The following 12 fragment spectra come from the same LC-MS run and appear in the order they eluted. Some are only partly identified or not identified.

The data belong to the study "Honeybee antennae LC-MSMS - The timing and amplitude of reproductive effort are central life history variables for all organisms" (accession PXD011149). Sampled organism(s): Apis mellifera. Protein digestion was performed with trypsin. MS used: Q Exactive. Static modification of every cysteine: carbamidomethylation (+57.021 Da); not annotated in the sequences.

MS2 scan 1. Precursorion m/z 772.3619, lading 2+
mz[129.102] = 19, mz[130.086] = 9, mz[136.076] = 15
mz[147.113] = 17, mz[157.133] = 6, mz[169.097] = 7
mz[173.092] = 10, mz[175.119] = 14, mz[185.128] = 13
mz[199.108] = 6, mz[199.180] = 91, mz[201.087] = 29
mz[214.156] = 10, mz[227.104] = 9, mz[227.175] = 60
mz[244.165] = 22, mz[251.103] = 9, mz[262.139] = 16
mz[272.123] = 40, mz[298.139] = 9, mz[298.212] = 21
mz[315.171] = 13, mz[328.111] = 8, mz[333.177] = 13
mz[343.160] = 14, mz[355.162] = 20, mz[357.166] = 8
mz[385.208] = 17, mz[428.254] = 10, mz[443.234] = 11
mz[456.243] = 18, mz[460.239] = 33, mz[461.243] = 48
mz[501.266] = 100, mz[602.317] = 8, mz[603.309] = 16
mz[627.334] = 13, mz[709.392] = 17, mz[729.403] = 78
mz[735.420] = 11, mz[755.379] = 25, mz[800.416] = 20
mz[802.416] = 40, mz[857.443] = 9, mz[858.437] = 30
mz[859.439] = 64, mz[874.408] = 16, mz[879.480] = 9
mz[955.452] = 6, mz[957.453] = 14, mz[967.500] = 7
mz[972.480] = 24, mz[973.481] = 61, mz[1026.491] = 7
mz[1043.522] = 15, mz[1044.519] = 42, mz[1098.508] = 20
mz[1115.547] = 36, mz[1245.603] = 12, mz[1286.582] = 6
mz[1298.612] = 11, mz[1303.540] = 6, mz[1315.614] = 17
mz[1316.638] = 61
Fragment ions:
m/z 129.10: y1-H2O
m/z 130.09: y1-NH3
m/z 147.11: y1
m/z 214.16: a2
m/z 460.24: y4
m/z 874.41: y8
m/z 957.45: y9-H2O
Candidate peptides:
1. QLPDDTPTDTPSEK, 60%

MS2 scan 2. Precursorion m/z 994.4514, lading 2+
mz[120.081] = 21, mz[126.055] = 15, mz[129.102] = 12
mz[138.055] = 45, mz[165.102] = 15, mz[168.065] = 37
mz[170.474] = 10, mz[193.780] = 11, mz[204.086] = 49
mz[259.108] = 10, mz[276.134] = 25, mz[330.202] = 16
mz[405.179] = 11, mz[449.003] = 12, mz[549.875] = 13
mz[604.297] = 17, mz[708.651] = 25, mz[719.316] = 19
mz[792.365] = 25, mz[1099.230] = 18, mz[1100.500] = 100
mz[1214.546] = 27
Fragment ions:
m/z 120.08: immonium F
m/z 129.10: y1-H2O
m/z 259.11: b2-NH3
m/z 276.13: b2
m/z 405.18: b3
m/z 604.30: y5
m/z 719.32: y6
m/z 792.37: y15++
m/z 1100.50: y10
m/z 1214.55: y11
Candidate peptides:
1. FQEPGSQNPNAVDEAQEK, 90%

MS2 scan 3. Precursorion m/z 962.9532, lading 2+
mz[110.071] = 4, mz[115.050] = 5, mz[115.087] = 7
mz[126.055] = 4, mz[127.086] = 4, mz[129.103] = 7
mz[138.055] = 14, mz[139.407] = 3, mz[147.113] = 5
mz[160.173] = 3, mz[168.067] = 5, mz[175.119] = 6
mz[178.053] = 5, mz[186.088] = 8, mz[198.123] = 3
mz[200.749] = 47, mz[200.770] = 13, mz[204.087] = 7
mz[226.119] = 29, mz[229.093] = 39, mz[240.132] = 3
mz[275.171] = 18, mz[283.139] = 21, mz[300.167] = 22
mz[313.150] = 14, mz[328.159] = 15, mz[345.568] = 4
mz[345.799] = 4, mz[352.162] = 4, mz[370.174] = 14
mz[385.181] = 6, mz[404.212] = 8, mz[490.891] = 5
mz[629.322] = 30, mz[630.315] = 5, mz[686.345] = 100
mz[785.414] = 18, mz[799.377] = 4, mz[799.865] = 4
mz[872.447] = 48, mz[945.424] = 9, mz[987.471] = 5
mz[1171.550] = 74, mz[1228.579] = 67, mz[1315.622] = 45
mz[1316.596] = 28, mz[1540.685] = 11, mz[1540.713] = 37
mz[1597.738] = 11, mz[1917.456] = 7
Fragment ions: no ion series assigned
Candidate peptides: none found

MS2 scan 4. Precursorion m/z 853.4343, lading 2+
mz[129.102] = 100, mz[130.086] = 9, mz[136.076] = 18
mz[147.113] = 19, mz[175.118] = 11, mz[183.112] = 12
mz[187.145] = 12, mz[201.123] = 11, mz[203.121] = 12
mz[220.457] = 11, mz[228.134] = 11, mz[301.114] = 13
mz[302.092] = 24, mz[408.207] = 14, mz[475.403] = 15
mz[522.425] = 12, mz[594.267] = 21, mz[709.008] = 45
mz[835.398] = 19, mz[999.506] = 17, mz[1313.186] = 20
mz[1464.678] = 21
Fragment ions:
m/z 129.10: y1-H2O
m/z 130.09: y1-NH3
m/z 147.11: y1
m/z 408.21: y4
m/z 594.27: y6
m/z 999.51: b9
m/z 1464.68: y14
Candidate peptides:
1. KLSQDLNEALADSSSK, 90%

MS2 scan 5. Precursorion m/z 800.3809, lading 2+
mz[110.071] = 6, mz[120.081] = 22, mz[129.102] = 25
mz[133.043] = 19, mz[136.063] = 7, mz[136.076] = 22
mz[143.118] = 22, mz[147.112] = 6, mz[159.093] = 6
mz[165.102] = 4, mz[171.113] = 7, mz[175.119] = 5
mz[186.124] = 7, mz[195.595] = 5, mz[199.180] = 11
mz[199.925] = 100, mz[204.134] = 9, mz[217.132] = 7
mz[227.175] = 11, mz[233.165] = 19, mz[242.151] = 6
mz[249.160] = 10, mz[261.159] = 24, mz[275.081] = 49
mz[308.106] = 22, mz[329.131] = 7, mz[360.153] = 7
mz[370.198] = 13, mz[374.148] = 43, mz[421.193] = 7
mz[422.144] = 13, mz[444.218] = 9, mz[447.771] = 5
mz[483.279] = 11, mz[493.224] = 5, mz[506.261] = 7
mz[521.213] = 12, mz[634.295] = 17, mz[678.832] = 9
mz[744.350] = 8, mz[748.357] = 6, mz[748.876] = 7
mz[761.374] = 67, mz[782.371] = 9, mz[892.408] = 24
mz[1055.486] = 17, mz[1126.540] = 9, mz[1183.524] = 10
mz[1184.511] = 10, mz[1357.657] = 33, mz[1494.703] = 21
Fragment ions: no ion series assigned
Candidate peptides: unknown

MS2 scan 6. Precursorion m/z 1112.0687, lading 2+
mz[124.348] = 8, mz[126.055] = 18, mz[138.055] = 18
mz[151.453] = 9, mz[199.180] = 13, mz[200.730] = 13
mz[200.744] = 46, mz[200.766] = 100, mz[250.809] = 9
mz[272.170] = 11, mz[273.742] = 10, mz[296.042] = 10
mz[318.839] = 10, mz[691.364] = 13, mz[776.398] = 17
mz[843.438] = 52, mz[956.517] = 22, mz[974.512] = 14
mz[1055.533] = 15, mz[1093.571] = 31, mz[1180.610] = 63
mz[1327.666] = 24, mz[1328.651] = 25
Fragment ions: no ion series assigned
Candidate peptides: no reliable match

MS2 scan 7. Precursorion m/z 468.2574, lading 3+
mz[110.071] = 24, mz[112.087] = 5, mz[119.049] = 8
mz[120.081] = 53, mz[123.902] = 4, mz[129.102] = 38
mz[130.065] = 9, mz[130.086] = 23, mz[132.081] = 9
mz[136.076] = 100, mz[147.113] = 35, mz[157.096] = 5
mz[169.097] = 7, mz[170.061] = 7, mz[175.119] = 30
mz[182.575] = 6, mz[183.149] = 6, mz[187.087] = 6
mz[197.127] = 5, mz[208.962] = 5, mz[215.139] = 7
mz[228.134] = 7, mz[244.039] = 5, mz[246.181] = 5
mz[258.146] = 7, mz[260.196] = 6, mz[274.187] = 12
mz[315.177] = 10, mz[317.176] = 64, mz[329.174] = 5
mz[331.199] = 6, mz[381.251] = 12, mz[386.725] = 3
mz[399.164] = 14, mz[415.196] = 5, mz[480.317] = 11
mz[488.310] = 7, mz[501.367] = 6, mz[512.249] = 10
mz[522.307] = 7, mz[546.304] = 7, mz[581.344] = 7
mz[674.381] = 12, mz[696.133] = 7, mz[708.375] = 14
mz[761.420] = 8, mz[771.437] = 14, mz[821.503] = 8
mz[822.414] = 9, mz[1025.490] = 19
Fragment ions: no ion series assigned
Candidate peptides: not identified

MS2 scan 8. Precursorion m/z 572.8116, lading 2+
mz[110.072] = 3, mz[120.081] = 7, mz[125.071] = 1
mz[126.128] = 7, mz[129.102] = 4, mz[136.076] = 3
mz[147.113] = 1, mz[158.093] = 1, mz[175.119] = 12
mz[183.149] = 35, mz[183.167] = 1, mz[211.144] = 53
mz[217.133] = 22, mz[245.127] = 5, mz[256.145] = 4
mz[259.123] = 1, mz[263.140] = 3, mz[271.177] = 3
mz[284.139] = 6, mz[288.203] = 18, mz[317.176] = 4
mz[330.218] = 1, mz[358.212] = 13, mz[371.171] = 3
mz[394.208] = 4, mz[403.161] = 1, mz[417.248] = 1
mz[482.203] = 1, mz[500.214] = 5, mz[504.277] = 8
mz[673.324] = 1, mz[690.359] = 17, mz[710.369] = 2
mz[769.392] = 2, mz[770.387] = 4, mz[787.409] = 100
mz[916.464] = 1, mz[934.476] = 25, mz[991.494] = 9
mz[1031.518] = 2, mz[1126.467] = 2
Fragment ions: no ion series assigned
Candidate peptides: not identified

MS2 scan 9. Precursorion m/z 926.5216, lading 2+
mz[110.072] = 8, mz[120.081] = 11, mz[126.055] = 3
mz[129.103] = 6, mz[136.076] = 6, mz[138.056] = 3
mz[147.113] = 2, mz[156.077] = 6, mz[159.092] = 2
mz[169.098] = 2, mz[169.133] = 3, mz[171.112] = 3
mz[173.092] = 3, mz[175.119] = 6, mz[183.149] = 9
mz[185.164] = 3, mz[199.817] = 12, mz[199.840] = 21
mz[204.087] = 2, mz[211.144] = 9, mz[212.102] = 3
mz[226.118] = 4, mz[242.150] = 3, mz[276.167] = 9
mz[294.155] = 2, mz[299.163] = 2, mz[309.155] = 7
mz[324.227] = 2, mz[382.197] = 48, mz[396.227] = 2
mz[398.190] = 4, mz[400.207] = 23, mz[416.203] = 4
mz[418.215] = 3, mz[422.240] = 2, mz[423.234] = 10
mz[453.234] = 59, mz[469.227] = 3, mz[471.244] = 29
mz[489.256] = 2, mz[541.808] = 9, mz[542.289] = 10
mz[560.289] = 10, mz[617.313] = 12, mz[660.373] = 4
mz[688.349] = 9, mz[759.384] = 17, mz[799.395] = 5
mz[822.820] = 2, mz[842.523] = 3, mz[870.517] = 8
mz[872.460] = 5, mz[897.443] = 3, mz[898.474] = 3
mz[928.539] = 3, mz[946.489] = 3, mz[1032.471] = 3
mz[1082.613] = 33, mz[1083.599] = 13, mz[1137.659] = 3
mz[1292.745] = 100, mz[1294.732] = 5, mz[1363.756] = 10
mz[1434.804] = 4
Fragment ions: no ion series assigned
Candidate peptides: no reliable match

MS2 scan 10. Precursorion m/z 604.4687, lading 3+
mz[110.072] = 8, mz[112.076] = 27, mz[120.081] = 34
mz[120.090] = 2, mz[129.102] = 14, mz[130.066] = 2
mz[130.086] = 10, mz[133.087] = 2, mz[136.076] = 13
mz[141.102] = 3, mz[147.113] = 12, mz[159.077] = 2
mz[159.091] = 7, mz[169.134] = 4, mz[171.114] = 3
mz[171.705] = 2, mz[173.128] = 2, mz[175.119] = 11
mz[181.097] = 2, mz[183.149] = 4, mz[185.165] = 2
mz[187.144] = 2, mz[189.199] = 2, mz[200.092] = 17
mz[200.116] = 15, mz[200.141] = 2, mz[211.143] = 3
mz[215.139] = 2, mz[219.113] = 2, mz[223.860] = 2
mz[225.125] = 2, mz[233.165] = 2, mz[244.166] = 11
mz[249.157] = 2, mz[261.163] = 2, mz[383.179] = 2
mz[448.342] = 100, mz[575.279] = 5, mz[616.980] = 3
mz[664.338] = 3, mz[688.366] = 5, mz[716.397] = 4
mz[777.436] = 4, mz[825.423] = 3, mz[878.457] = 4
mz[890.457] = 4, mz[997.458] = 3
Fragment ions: no ion series assigned
Candidate peptides: not identified

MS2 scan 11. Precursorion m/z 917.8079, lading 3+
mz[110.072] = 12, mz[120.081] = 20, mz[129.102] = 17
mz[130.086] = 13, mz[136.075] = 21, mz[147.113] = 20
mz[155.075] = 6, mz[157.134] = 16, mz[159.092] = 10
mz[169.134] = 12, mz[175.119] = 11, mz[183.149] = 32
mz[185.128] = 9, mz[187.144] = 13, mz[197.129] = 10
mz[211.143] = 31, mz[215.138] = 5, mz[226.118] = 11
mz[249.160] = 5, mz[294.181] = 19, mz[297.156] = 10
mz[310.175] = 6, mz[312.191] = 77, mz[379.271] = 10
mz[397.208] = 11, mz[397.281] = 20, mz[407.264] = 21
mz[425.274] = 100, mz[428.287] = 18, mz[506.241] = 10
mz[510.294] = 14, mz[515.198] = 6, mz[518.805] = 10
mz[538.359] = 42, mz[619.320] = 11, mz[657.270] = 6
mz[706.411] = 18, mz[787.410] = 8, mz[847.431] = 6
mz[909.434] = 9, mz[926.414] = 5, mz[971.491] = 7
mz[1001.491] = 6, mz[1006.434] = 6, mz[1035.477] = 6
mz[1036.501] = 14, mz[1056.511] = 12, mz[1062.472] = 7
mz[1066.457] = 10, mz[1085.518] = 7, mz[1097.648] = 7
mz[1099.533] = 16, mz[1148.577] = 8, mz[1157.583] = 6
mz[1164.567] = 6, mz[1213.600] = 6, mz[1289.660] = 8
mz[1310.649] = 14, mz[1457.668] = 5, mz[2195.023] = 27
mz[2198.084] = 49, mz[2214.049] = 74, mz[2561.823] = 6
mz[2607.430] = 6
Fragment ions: no ion series assigned
Candidate peptides: no peptide assigned

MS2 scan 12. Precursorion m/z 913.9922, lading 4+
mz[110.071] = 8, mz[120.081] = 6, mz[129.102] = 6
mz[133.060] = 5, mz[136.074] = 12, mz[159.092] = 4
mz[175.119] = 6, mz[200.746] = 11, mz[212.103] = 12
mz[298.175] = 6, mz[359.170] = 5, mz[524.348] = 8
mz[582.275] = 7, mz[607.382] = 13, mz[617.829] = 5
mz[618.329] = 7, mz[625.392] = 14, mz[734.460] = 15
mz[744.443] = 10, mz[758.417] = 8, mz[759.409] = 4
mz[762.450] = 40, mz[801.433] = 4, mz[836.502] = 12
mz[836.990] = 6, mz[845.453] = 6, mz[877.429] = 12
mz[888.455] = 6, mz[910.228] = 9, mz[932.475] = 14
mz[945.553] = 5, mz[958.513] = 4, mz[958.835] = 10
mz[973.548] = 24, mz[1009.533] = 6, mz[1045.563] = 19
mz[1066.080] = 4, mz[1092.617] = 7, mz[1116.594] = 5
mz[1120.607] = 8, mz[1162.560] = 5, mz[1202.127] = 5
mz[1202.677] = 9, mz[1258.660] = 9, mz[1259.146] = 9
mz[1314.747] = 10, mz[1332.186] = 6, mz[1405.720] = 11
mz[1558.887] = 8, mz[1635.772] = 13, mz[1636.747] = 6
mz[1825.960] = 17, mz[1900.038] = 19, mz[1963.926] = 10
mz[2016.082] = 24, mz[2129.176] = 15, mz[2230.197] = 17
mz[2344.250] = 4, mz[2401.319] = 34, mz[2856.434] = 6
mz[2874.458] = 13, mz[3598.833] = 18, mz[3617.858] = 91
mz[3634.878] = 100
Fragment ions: no ion series assigned
Candidate peptides: no reliable match